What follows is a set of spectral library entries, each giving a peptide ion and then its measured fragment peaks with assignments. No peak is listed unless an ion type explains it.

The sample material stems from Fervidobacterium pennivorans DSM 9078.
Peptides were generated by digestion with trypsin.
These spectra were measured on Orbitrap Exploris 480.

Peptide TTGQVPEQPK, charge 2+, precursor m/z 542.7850
129.102 12 y1-H2O+
130.086 38 y1-NH3+
147.113 5 y1+
159.077 9 internal TG
175.106 37 a2+
185.092 11 b2-H2O+
186.087 23 internal GQ
203.103 36 b2+
226.155 4 y2-H2O+
227.103 6 internal PE
228.134 4 internal QV
242.113 9 b3-H2O+
244.165 24 y2+
285.157 5 internal GQV
287.135 11 internal TGQ
354.215 6 y3-H2O+
360.187 4 a4+
370.172 5 b4-H2O+
372.223 8 y3+
388.181 12 b4+
454.232 6 internal QVPE
501.266 4 y4+
581.294 4 y5-NH3+
598.319 100 y5+
697.391 28 y6+
808.422 4 y7-NH3+
825.451 5 y7+
882.466 39 y8+
Confidence: very strong, 99%